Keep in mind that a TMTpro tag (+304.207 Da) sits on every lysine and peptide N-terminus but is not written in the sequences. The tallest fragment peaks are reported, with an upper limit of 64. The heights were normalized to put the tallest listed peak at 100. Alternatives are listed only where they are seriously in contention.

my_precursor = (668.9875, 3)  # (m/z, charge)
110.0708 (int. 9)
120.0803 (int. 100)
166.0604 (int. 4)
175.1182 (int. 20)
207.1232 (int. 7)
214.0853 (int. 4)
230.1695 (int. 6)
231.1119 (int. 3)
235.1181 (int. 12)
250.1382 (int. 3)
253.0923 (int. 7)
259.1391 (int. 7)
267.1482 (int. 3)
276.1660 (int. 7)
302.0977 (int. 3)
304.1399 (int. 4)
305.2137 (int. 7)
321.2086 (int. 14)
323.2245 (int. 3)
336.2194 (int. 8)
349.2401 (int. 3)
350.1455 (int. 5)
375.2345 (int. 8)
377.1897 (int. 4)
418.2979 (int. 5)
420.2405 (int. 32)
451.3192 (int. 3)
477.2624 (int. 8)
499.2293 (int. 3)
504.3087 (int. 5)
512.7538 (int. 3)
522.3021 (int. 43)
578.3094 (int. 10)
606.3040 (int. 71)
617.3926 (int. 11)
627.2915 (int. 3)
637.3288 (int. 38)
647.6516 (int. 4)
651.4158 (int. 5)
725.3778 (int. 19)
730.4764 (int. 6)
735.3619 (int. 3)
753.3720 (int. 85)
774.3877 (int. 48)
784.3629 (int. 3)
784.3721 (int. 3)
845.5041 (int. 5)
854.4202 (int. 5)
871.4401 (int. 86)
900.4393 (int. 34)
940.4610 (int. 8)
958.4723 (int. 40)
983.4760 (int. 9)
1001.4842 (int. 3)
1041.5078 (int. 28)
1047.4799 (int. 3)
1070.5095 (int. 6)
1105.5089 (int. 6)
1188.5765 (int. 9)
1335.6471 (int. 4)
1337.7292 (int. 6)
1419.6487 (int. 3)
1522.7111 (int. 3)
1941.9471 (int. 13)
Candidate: N(+0.98)GEFFM(+15.99)SPHDFVTR
Estimated probability: 99%
Modifications: deamidation on N1 and oxidation on M6
Calculated mass: 2003.9372 Da
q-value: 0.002
Source protein: Electrogenic aspartate/glutamate antiporter SLC25A13, mitochondrial (Slc25a13, Q9QXX4)
Residues: 30-43
Taxon: Mus musculus
Precursor neutral mass: 2003.941 Da
Stretches of unproven order: none
Interpreted peaks:
175.12 y(1)+ +R
276.17 y(2)+ +T
375.23 y(3)+ +V
522.30 y(4)+ +F
637.33 y(5)+ +D
774.39 y(6)+ +H
871.44 y(7)+ +P
958.47 y(8)+ +S
1105.51 y(9)+ +M(+15.99)
420.24 b(1)+ +N(+0.98)
477.26 b(2)+ +G
606.30 b(3)+ +E
753.37 b(4)+ +F
900.44 b(5)+ +F
1047.48 b(6)+ +M(+15.99)
259.14 y(2)-NH3+
854.42 y(7)-NH3+
940.46 y(8)-H2O+
1041.51 y(9)-CH4SO+
1188.58 y(10)-CH4SO+
1335.65 y(11)-CH4SO+
735.36 b(4)-H2O+
983.48 b(6)-CH4SO+
1070.51 b(7)-CH4SO+
1419.65 b(10)-CH4SO+
578.31 a(3)+
725.38 a(4)+
647.65 precursor-CH4SO+++
207.12 internal PH-CO
235.12 internal PH
253.09 internal HD
350.15 internal PHD
499.23 internal HDFV
110.07 immonium H
120.08 immonium F
305.21 cleaved tag

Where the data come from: The sample was sourced from Mus musculus. Conditions of this sample: strain: C57BL/6J; genotype: wild type; mixed in run: ages 6, 15, 24 and 30 months. The protease here was trypsin. MS used: Orbitrap Fusion Lumos.